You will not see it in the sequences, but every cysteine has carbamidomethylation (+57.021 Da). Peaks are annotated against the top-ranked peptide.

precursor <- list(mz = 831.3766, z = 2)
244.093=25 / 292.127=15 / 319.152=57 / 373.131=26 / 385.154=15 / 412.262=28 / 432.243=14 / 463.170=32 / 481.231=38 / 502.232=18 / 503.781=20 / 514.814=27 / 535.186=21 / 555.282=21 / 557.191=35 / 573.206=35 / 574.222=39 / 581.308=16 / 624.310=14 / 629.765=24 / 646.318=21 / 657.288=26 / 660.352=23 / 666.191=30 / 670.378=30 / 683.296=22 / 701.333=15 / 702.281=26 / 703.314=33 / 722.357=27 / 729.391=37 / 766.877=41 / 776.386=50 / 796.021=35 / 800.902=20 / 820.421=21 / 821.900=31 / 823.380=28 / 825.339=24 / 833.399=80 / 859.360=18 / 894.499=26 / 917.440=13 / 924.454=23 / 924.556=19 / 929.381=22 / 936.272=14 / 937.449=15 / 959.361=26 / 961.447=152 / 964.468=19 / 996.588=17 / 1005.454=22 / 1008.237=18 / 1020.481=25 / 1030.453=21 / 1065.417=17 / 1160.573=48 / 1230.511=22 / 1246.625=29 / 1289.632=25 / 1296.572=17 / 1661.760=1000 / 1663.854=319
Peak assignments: 432.243 [y4+]; 961.447 [y9+]; 481.231 [y9++]; 1160.573 [y11+]; 1289.632 [y12+]; 373.131 [b3+]; 573.206 [b5+]; 1230.511 [b11+]; 683.296 [b6-H2O+]
Peptide call: [Acetyl]-SDQEAKPSTEDLGDK (0.90)
Modified residues: acetylation on the N-terminus | Calculated monoisotopic mass: 1660.7428 Da | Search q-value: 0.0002 | Protein: Small ubiquitin-related modifier 1 (SUMO1, P63165) | Location: 2-16 | Taxon: Homo sapiens | Observed mass: 1660.739 Da

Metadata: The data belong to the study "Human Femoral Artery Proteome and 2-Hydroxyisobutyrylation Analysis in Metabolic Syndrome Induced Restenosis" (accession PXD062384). Species: Homo sapiens. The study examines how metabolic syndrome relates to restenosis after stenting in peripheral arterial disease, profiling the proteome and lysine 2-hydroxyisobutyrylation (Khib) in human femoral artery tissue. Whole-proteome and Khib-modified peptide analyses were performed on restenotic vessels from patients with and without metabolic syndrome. Enzymatic digestion was performed using trypsin. The instrument in this experiment was timsTOF Pro. Peaks come from MaxQuant's processed lists, in which most multiply charged fragments are given as 1+.